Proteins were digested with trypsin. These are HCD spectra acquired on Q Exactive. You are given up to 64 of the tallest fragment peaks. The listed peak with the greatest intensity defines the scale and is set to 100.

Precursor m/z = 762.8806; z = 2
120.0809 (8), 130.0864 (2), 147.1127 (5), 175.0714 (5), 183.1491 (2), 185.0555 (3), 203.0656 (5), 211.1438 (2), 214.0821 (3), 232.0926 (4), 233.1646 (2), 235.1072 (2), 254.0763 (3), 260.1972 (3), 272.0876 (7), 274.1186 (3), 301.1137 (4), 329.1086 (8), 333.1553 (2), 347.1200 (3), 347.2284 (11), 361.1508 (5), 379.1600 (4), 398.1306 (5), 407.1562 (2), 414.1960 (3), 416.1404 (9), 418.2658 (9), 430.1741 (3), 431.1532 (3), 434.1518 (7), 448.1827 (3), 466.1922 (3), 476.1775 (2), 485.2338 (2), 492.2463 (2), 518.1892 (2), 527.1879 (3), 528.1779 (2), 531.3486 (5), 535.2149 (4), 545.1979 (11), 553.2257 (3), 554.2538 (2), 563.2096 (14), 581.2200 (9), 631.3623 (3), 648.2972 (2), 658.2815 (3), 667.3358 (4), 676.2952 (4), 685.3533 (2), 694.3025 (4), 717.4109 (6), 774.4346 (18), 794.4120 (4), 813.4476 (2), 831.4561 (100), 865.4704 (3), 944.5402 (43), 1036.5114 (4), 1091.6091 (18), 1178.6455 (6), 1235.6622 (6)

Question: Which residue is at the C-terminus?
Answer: K = lysine.

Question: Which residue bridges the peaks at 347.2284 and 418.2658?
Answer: Gap of 71.0374 observed, consistent with residue mass 71.0371 for alanine (A).

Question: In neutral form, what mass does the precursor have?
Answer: First m/z − 1.00728, then × 2: 1523.747 Da.

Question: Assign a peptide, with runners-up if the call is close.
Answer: DSSGSFIGGGELASLK 99%

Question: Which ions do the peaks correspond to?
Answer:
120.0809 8 F immonium
130.0864 2 y1-NH3
147.1127 5 y1
175.0714 5 a2
183.1491 2 none
185.0555 3 b2-H2O
203.0656 5 b2
211.1438 2 none
214.0821 3 internal SSG-H2O
232.0926 4 internal SSG
233.1646 2 none
235.1072 2 internal SF
254.0763 3 none
260.1972 3 y2
272.0876 7 b3-H2O
274.1186 3 none
301.1137 4 internal GGGE
329.1086 8 b4-H2O
333.1553 2 none
347.1200 3 b4
347.2284 11 y3
361.1508 5 none
379.1600 4 internal SGSF
398.1306 5 none
407.1562 2 none
414.1960 3 none
416.1404 9 b5-H2O
418.2658 9 y4
430.1741 3 none
431.1532 3 none
434.1518 7 b5
448.1827 3 none
466.1922 3 none
476.1775 2 none
485.2338 2 none
492.2463 2 none
518.1892 2 none
527.1879 3 none
528.1779 2 none
531.3486 5 y5
535.2149 4 none
545.1979 11 none
553.2257 3 a6
554.2538 2 none
563.2096 14 b6-H2O
581.2200 9 b6
631.3623 3 none
648.2972 2 none
658.2815 3 none
667.3358 4 none
676.2952 4 b7-H2O
685.3533 2 none
694.3025 4 b7
717.4109 6 y7
774.4346 18 y8
794.4120 4 none
813.4476 2 y9-H2O
831.4561 100 y9
865.4704 3 none
944.5402 43 y10
1036.5114 4 none
1091.6091 18 y11
1178.6455 6 y12
1235.6622 6 y13